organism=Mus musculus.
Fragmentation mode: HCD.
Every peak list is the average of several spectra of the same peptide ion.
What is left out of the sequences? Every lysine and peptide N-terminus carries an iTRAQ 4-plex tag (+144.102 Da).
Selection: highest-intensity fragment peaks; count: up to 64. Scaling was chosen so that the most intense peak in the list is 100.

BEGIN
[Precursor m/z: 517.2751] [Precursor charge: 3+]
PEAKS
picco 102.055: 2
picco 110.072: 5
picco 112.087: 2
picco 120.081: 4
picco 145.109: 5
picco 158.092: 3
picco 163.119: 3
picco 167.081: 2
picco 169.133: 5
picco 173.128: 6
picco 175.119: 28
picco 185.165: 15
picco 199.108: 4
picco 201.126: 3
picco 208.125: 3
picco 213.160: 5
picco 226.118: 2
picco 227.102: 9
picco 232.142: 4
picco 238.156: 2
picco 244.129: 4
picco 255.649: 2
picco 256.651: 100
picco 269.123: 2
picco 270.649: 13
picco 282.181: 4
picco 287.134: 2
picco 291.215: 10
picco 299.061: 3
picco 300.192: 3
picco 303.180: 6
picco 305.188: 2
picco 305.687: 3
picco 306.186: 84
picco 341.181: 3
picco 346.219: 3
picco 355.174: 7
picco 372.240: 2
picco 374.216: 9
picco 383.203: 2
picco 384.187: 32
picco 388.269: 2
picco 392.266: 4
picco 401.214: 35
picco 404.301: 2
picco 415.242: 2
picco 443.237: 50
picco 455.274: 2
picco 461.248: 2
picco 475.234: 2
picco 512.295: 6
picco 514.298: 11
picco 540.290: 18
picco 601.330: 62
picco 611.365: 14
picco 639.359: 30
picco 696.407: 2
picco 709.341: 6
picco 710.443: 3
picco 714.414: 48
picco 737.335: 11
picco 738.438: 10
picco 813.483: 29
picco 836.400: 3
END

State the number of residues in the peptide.
13 residues.

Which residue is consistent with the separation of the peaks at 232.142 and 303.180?
Gap: 71.038 | Match: alanine (A) | Residue mass: 71.037

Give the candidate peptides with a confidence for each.
SAAS[Phospho]PVVISIPER
Posterior probability: 99%

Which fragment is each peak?
imm E: 102.06
imm R-NH3: 112.09
whole tag: 145.11
y1-NH3+: 158.09
int(IS-CO): 173.13
y1+: 175.12
int(VI-CO): 185.17
int(PE-CO): 199.11
int(IS): 201.13
int(VI): 213.16
int(PE): 227.10
b1+: 232.14
int(VIS-H2O): 282.18
y2-NH3+: 287.13
int(VIS): 300.19
b2+: 303.18
a3+: 346.22
b3+: 374.22
y3-H2O+: 383.20
y3-NH3+: 384.19
y3+: 401.21
b4-H3PO4+: 443.24
y4+: 514.30
b5-H3PO4+: 540.29
y5+: 601.33
b6-H3PO4+: 639.36
y6-H2O+: 696.41
a6+: 709.34
y6+: 714.41
b6+: 737.34
y7+: 813.48
b7+: 836.40

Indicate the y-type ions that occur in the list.
y1, y3, y4, y5, y6 and y7.

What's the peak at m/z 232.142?
You are looking at b1+ at m/z 232.142, which corresponds to the first residue (S), charge 1+.

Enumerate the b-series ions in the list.
b1, b2, b3, b6 and b7.

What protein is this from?
Protein SON (Son, Q9QX47), residues 1791 to 1803.